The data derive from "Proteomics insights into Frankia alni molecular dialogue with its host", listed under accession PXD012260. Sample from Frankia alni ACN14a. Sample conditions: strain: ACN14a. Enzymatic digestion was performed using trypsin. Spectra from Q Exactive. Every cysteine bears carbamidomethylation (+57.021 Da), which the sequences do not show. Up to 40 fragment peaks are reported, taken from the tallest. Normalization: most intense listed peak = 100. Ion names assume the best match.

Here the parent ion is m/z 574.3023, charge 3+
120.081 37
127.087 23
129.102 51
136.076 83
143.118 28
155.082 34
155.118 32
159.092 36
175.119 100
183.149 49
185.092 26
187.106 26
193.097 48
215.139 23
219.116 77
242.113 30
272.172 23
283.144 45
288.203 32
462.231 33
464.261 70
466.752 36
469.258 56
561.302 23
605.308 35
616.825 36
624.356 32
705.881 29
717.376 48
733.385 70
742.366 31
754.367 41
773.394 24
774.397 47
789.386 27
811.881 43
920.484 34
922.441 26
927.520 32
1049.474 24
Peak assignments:
| m/z | ion |
|---|---|
| 120.081 | immonium F |
| 136.076 | immonium Y |
| 175.119 | y1 |
| 283.144 | a2 |
| 605.308 | y5 |
| 705.881 | y13^2+ |
| 742.366 | y6 |
Peptide candidates:
* YFAGKGELLHAVMER (prob. 90%)
PTMs: none
Molecular formula: C78H121N21O21S
Calculated mass: 1719.8767 Da
Explained intensity: 23%
Protein match: TetR transcriptional regulator (FRAAL3558, Q0RJV9)
Position in protein: 89-103
Protein's organism: Frankia alni
Neutral mass: 1719.885 Da